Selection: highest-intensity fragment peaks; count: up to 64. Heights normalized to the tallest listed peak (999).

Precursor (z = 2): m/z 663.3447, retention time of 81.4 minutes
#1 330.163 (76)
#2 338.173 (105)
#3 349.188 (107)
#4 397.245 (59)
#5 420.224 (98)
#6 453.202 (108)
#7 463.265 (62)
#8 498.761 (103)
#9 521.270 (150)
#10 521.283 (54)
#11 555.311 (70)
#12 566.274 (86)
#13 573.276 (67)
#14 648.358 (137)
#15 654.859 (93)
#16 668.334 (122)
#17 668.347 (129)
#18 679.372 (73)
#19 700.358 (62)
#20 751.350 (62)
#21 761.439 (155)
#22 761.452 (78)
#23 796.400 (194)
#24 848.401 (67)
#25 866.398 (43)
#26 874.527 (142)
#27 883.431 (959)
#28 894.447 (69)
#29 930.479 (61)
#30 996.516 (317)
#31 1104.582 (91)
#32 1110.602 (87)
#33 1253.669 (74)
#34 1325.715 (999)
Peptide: ESLLSQFTAW[Oxidation]K (fair)
Observed mass: 1324.675 Da
Matched peaks:
#1 330.163 (76) "b3"
#2 338.173 (105) "?"
#3 349.188 (107) "y2"
#4 397.245 (59) "?"
#5 420.224 (98) "y3"
#6 453.202 (108) "?"
#7 463.265 (62) "?"
#8 498.761 (103) "y8++"
#9 521.270 (150) "y4"
#10 521.283 (54) "?"
#11 555.311 (70) "y9++"
#12 566.274 (86) "?"
#13 573.276 (67) "?"
#14 648.358 (137) "?"
#15 654.859 (93) "?"
#16 668.334 (122) "y5"
#17 668.347 (129) "?"
#18 679.372 (73) "?"
#19 700.358 (62) "?"
#20 751.350 (62) "?"
#21 761.439 (155) "?"
#22 761.452 (78) "?"
#23 796.400 (194) "y6"
#24 848.401 (67) "?"
#25 866.398 (43) "y7-NH3"
#26 874.527 (142) "?"
#27 883.431 (959) "y7"
#28 894.447 (69) "?"
#29 930.479 (61) "?"
#30 996.516 (317) "y8"
#31 1104.582 (91) "?"
#32 1110.602 (87) "?"
#33 1253.669 (74) "?"
#34 1325.715 (999) "?"

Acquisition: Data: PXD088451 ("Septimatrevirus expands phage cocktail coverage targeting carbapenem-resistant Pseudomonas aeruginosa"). Enzyme used for proteolysis: trypsin. These spectra were measured on timsTOF HT.